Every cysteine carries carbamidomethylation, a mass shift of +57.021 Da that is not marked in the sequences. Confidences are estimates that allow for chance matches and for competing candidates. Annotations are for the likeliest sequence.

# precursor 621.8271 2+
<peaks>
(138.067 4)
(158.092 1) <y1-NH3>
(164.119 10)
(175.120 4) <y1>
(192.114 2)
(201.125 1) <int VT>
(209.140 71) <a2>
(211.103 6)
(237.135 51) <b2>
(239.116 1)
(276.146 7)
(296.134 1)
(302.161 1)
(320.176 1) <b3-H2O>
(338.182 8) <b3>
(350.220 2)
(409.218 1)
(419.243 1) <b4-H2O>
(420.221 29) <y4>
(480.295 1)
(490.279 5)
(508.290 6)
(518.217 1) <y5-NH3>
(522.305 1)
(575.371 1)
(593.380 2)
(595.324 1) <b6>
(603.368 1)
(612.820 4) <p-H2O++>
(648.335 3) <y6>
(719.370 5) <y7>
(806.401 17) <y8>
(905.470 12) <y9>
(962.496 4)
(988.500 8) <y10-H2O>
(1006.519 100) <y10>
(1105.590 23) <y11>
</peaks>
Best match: HVTVSALDGSTR
How sure: 0.99
Next best: none
Formula: C51H87N17O19; Calculated mass: 1241.6364 Da; Matched intensity: 86%; Residues whose order the peaks leave open: L7-D8, G9-T11

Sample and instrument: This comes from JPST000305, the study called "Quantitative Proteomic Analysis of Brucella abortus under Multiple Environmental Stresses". This sample is of Brucella abortus origin. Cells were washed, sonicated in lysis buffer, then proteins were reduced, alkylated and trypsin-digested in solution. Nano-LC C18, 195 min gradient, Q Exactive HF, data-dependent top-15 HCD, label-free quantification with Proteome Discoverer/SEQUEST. Cleavage enzyme: trypsin.